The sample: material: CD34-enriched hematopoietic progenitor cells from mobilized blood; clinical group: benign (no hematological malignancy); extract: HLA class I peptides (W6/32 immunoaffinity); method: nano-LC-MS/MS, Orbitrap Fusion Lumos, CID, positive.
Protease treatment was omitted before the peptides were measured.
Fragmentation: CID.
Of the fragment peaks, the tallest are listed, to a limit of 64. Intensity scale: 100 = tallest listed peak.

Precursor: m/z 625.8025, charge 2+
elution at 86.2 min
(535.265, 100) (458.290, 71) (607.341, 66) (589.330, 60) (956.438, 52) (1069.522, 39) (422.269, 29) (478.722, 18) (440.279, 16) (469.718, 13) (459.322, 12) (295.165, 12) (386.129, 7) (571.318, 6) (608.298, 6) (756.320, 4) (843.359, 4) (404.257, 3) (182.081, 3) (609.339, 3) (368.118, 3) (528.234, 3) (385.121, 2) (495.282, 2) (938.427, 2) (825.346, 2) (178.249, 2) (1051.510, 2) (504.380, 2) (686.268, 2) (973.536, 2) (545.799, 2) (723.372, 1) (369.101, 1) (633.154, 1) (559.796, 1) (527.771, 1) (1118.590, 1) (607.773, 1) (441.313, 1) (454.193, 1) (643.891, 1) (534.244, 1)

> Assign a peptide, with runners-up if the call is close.
1) TPVDDPMSLLY - confident

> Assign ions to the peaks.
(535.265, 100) [?] (458.290, 71) [?] (607.341, 66) [?] (589.330, 60) [?] (956.438, 52) [b9] (1069.522, 39) [b10] (422.269, 29) [?] (478.722, 18) [?] (440.279, 16) [?] (469.718, 13) [?] (459.322, 12) [?] (295.165, 12) [y2] (386.129, 7) [?] (571.318, 6) [?] (608.298, 6) [?] (756.320, 4) [b7] (843.359, 4) [b8] (404.257, 3) [?] (182.081, 3) [y1] (609.339, 3) [?] (368.118, 3) [?] (528.234, 3) [b5] (385.121, 2) [?] (495.282, 2) [y4] (938.427, 2) [b9-H2O] (825.346, 2) [b8-H2O] (178.249, 2) [?] (1051.510, 2) [b10-H2O] (504.380, 2) [?] (686.268, 2) [?] (973.536, 2) [?] (545.799, 2) [?] (723.372, 1) [y6] (369.101, 1) [?] (633.154, 1) [?] (559.796, 1) [?] (527.771, 1) [?] (1118.590, 1) [?] (607.773, 1) [?] (441.313, 1) [?] (454.193, 1) [?] (643.891, 1) [?] (534.244, 1) [?]

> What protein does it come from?
DNA-binding protein inhibitor ID-2 (ID2, Q02363), residues 27 to 37.

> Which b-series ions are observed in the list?
b5, b7, b8, b9 and b10.